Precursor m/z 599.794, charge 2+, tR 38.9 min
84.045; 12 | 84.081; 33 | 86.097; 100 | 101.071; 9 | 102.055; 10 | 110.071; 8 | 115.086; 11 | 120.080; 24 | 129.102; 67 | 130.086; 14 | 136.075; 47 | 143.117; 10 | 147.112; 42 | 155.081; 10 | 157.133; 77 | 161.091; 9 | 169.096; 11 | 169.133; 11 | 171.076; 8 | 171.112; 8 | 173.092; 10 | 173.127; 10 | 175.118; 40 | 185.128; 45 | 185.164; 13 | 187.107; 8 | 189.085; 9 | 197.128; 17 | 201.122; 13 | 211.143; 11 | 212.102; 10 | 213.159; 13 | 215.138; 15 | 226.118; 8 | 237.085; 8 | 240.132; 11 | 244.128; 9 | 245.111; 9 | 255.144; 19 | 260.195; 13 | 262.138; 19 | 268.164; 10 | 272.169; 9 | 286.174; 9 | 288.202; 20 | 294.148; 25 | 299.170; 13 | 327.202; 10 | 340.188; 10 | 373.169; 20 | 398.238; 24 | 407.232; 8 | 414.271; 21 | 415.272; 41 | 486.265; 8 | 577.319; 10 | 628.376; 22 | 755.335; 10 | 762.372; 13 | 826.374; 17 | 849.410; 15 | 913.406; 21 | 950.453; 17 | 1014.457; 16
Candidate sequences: {"ALTSAM(diox)NAIM(ox)K": "90%"}
Formula: C48H87N13O18S2; Calculated monoisotopic mass: 1197.5733 Da
Peak annotations:
  84.08 K-NH3 immonium
  86.10 L/I immonium
  129.10 y1-H2O
  130.09 y1-NH3
  147.11 y1
  157.13 a2
  185.13 b2
  268.16 b3-H2O
  286.17 b3
  294.15 y2
  299.17 internal-NAI
  407.23 y3
  414.27 y4-CH4SO
  755.34 y6
  826.37 y7
  849.41 y8-CH4SO
  913.41 y8
  950.45 y9-CH4SO
  1014.46 y9

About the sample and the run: Digested with trypsin. Acquisition details: instrument Q Exactive Plus, fragmentation HCD.